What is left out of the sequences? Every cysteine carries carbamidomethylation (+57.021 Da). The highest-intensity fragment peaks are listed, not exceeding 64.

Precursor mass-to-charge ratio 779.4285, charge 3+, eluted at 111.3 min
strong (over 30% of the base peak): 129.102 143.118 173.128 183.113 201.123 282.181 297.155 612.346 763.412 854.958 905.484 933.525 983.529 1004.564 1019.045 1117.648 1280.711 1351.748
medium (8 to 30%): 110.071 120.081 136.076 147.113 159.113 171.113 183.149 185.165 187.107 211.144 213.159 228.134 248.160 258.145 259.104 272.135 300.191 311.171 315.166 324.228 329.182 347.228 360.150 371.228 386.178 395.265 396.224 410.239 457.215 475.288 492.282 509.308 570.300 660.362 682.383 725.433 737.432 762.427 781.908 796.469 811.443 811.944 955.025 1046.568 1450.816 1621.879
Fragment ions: b3-18 at 282.181, y17^2 at 905.484, b2 at 201.123, y12 at 1351.748, y9 at 1004.564, y19^2 at 983.529, y16^2 at 854.958, y8 at 933.525, y11 at 1280.711, y5 at 612.346, y10 at 1117.648, y20^2 at 1019.045, y1-18 at 129.102, b2-18 at 183.113, a2 at 173.128, internal VA-28 at 143.118, internal QV at 228.134, y7 at 796.469, internal SVA at 258.145, y2 at 248.160, internal SV-28 at 159.113, immonium H at 110.071, b3 at 300.191, internal SV at 187.107, y6 at 725.433, y15^2 M+1 at 811.944, y15^2 at 811.443, y1 at 147.113, internal SVAG at 315.166, immonium Y at 136.076, internal VA at 171.113, internal QVT at 329.182, y4 at 475.288, b6-18 at 509.308, b5-18 at 410.239, y18^2 at 955.025, y3 at 347.228, b4 at 371.228, internal QVT-18 at 311.171, y15 at 1621.879, internal TSGN at 360.150, y13 at 1450.816, internal SGN at 259.104
Best hit: ISVAGVTSGNVAYLAHAIHQVTK (99%)
Molecular formula: C104H170N30O31 | Calculated monoisotopic mass: 2335.2648 Da | Error: -0.5 ppm | Matched intensity: 77% | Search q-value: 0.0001 | Taxon: Bos taurus | Observed mass: 2335.264 Da

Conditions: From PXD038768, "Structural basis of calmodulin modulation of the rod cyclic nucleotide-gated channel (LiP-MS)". The sample was prepared from Bos taurus. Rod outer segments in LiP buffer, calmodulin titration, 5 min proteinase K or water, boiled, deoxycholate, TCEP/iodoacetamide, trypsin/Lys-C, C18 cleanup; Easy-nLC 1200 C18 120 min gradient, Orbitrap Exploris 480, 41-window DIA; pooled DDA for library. Sample conditions: material: rod outer segment membranes. Digestion: trypsin. Spectra from Orbitrap Exploris 480, fragmentation method HCD.